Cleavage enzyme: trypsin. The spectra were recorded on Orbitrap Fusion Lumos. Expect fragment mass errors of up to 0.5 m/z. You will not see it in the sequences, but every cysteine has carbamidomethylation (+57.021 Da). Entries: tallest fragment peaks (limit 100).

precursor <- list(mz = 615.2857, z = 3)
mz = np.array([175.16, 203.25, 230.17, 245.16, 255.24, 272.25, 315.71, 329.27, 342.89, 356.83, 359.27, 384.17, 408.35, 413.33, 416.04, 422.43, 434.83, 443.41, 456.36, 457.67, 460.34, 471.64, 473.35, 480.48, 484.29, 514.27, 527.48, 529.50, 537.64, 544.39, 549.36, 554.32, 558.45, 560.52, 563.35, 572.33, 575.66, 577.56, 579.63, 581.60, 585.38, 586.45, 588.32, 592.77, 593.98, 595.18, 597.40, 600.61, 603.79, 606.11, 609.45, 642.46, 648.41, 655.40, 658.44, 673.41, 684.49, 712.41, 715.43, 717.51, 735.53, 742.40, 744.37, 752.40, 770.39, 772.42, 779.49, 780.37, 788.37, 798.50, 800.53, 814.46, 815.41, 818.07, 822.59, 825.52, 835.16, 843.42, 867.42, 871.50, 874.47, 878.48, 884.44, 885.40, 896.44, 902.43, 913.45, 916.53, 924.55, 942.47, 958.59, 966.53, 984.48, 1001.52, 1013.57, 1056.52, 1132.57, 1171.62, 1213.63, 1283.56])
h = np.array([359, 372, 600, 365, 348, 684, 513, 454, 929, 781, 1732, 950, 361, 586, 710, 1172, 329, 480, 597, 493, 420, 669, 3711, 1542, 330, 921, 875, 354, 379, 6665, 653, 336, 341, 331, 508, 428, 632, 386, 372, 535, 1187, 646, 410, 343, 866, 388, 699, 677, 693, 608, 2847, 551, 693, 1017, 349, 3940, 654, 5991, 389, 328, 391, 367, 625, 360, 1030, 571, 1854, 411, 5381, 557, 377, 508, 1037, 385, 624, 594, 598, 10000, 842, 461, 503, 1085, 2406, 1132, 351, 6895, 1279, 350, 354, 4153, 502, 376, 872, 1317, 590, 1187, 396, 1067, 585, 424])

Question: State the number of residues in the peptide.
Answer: A total of 17 residues.

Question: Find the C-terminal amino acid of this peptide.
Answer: It is arginine (R).

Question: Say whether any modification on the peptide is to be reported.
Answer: Yes (oxidation on M3).

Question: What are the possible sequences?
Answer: AGM(ox)THVVMVNDEANSPR 0.95

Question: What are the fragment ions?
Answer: 175.16 y1, 255.24 y2-17, 272.25 y2, 359.27 y3, 422.43 b8(2+), 473.35 y4, 514.27 b5, 544.39 y5, 585.38 a6, 609.45 p-18(3+), 655.40 y6-18, 673.41 y6, 712.41 b7, 770.39 y7-18, 788.37 y7, 815.41 a8, 843.42 b8, 884.44 y8-18, 885.40 y8-18+i, 902.43 y8, 942.47 b9, 984.48 y9-17, 1001.52 y9, 1056.52 b10, 1132.57 y10, 1171.62 b11

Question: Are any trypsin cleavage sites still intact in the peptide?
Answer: The peptide contains none.

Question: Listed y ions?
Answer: y1, y2, y3, y4, y5, y6, y7, y8, y9 and y10.